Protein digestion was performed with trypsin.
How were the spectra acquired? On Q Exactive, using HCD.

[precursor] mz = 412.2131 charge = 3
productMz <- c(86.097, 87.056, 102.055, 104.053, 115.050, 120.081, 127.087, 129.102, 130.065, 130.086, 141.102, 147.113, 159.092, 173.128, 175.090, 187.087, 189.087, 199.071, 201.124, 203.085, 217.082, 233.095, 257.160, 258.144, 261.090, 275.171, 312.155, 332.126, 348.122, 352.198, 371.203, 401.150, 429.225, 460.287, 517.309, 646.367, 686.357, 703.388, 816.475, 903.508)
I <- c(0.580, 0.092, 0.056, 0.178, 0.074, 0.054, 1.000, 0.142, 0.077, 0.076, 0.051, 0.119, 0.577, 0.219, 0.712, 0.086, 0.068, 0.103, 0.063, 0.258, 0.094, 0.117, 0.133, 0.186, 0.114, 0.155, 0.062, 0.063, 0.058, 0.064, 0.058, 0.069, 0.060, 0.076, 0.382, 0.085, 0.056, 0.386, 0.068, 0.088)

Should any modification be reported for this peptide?
Yes, the following: a diglycine remnant of ubiquitin on K7.

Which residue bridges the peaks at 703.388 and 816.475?
Delta = 113.087; match: leucine or isoleucine (L/I) (residue mass 113.084).

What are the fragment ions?
y1 +K 147.11
y2 +Q 275.17
y3 +K[GG] 517.31
y4 +W 703.39
y4²⁺ 352.20
y5 +I 816.48
y6 +S 903.51
b2 +AM 203.09
b3 +E 332.13
y1-H2O 129.10
y1-NH3 130.09
y2-H2O 257.16
y2-NH3 258.14
y4-NH3 686.36
b4-H2O 401.15
a2 175.09
internal-SI-CO 173.13
internal-ES-CO 189.09
internal-ES-H2O 199.07
internal-SI 201.12
internal-ES 217.08
internal-ME-CO 233.10
internal-ME 261.09
internal-MES 348.12
internal-K[GG]Q 371.20
internal-WK[GG] 429.23
Imm-L/I 86.10
Imm-E 102.06
Imm-M 104.05
Imm-W 159.09

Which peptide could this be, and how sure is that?
1. AMESIWK[GG]QK (prob. 0.99)

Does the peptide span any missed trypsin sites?
Missed cleavages: none.

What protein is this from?
Neutrophil cytosol factor 2 (Ncf2, O70145), residues 162 to 170.